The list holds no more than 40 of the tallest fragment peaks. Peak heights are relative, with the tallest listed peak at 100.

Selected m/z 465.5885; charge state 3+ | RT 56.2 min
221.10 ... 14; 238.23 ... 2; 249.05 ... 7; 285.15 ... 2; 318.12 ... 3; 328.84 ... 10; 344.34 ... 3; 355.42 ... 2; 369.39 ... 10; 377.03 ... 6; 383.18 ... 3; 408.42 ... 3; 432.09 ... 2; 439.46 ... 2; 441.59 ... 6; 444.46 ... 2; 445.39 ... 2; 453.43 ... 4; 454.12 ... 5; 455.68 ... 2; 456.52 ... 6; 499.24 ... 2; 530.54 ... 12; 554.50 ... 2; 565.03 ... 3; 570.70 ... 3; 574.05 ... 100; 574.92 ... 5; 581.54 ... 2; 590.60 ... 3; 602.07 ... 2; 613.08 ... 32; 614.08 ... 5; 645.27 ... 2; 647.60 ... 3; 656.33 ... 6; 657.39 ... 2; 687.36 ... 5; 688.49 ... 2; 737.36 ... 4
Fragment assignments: 687.36 y6 | 344.34 y6 2+ | 408.42 y7 2+ +K | 530.54 y9 2+ +MI | 574.05 y10 2+ +S | 249.05 b2 +TF | 318.12 b3-H2O | 221.10 a2 | 688.49 y6 isotope
Best match: TFSMIKPDATKR (confidence 0.99)
Chemical formula: C61H103N17O18S
Calculated monoisotopic mass: 1393.7388 Da
Order taken from the database: T1-F2, M4-I5, P7-R12

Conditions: Digestion protease: trypsin. Spectra were acquired by CID fragmentation; the instrument was LTQ Orbitrap. Fragment tolerance: 0.5 m/z.